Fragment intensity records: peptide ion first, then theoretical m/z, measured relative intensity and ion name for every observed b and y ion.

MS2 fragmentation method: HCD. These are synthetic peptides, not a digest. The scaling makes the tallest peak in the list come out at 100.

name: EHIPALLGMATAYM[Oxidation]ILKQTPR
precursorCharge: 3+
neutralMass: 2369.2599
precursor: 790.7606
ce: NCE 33
mz: [175.119,267.109,272.172,373.219,380.193,501.278,583.324,618.842,629.373,661.367,669.366,704.884,742.457,798.915,912.000,947.518,996.044,999.531,1002.576,1052.587,1098.581,1165.640,1236.677,1337.725,1408.762]
y: [12,100,8,4,70,8,7,2,8,2,2,1,7,8,2,4,35,20,3,4,13,5,12,8,5]
ion: ["y1","b2","y2","y3","b3","y4","y9++","y10++","y5","b6","y11++","y12++","y6","y14++","y16++","y17++","y18++","b18++","y8","y19++","b20++","y9","y10","y11","y12"]

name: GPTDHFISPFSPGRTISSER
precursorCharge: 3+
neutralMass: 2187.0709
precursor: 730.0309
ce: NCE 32
mz: [155.081,175.119,501.770,508.215,655.283,667.347,710.863,767.405,840.939,855.400,909.468,966.982,1017.506]
y: [11,19,8,19,19,23,59,93,100,6,27,18,16]
ion: ["b2","y1","y9++","b5","b6","y12++","y13++","y14++","y15++","b8","y16++","y17++","y18++"]

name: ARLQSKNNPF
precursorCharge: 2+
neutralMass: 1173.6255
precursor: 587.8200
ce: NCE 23
mz: [166.086,228.146,263.139,377.182,456.754,469.288,491.225,505.281,556.320,684.415,706.352,798.458,912.501,947.495]
y: [3,5,100,10,32,10,4,35,11,15,6,15,86,6]
ion: ["y1","b2","y2","y3","b8++","b4","y4","b9++","b5","b6","y6","b7","b8","y8"]

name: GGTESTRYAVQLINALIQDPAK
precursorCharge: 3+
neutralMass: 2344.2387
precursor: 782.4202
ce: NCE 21
mz: [147.113,315.203,430.230,511.749,558.288,575.778,632.320,671.372,688.862,745.884,781.402,784.456,837.944,855.493,969.536,1016.029,1022.490,1065.581]
y: [8,16,15,8,15,44,96,50,40,11,100,43,43,27,71,13,15,9]
ion: ["y1","y3","y4","b10++","y5","b11++","b12++","y6","b13++","b14++","b15++","y7","b16++","y8","y9","b19++","b10","y19++"]

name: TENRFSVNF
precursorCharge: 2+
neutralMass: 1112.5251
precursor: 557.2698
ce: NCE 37
mz: [166.086,231.098,251.124,280.129,442.225,501.242,648.310,735.342,769.399,834.410,883.442,948.453]
y: [100,14,3,18,4,25,12,69,4,40,22,31]
ion: ["y1","b2","b4++","y2","y7++","b4","b5","b6","y6","b7","y7","b8"]

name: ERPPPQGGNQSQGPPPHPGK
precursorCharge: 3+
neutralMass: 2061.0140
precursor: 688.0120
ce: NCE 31
mz: [147.113,204.134,286.151,301.187,365.206,531.260,574.776,632.352,638.805,667.316,705.368,729.404,786.426,819.411,881.424,888.942,914.484,933.454,1001.516,1061.512,1276.603,1333.624]
y: [9,9,100,51,20,21,17,36,10,35,15,75,87,13,36,72,21,20,34,14,13,17]
ion: ["y1","y2","b2","y3","y7++","b10++","b11++","y6","b12++","b13++","b6","y7","y8","b8","b17++","y18++","y9","b9","y10","b10","b12","b13"]

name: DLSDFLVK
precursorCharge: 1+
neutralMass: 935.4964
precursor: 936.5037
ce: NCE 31
mz: [147.113,229.118,246.181,316.150,359.265,431.177,506.334,578.246,621.361,691.330,708.393,790.398,821.477]
y: [10,14,24,9,37,38,48,100,13,96,22,32,19]
ion: ["y1","b2","y2","b3","y3","b4","y4","b5","y5","b6","y6","b7","y7"]

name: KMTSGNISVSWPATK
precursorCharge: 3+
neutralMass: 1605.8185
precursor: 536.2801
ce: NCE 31
mz: [147.113,208.629,248.160,260.143,301.668,310.147,319.198,345.184,361.190,366.689,394.719,410.205,416.250,448.222,505.244,602.330,619.287,689.362,732.371,788.430,819.403,875.462,918.471,1005.503]
y: [6,2,10,3,1,3,4,3,3,4,2,13,100,3,7,20,69,92,28,45,19,41,3,3]
ion: ["y1","y4++","y2","b2","y5++","b6++","y3","y6++","b3","b7++","y7++","b8++","y4","b4","b5","y5","b6","y6","b7","y7","b8","y8","b9","b10"]

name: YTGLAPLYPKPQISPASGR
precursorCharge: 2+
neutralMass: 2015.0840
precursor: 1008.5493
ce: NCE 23
mz: [435.224,487.262,506.261,574.294,716.398,755.922,791.441,876.494,879.461,912.490,927.018,1137.637,1300.701,1510.838,1529.836,1751.980]
y: [8,7,16,6,9,100,19,14,28,25,7,53,14,61,6,7]
ion: ["b4","y5","b5","y6","b7","y14++","y15++","y17++","b8","y9","y18++","y11","y12","y14","b14","y17"]

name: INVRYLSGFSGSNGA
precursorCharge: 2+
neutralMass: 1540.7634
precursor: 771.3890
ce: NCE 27
mz: [147.076,228.134,261.119,327.203,348.151,405.173,483.304,492.205,525.790,569.306,597.817,639.273,641.333,646.367,696.295,698.354,726.865,759.451,783.327,846.483,903.505,1050.573,1059.474,1137.605,1194.627,1215.575,1281.659,1314.644]
y: [9,21,21,3,5,11,19,24,6,9,7,7,10,14,8,7,40,72,11,45,25,100,4,51,27,6,30,7]
ion: ["y2","b2","y3","b3","y4","y5","b4","y6","b9++","b10++","b11++","y7","b12++","b5","y8","b13++","b14++","b6","y9","b7","b8","b9","y11","b10","b11","y12","b12","y13"]